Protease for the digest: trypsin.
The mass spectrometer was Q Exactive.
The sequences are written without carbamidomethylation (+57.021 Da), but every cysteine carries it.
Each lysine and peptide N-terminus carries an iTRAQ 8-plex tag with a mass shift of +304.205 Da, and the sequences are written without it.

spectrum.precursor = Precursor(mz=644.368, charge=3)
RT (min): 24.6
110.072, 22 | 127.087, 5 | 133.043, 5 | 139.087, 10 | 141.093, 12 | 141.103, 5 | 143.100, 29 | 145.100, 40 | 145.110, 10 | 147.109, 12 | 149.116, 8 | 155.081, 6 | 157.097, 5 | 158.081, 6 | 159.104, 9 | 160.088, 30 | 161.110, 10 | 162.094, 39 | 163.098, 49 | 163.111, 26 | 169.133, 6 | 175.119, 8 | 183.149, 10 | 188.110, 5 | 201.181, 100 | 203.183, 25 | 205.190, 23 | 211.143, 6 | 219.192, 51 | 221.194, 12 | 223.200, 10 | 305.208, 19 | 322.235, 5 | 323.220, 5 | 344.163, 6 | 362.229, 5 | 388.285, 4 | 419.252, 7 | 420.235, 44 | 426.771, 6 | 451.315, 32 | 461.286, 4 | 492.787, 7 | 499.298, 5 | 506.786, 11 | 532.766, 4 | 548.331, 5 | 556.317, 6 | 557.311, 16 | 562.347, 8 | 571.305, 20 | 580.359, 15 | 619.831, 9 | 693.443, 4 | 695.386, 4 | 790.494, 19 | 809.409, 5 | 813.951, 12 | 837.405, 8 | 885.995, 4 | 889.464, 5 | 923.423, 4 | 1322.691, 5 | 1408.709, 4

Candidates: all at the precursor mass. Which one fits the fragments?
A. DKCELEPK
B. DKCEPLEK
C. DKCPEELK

(B)
Number of matched b and y ions: 6 for A, 9 for B and 6 for C.

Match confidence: confident
Peak annotations:
451.315  y1
580.359  y2
693.443  y3
790.494  y4
420.235  b1
426.771  b2^2
506.786  b3^2
571.305  b4^2
619.831  b5^2
562.347  y2-H2O
133.043  C(cam) immonium
305.208  cleaved tag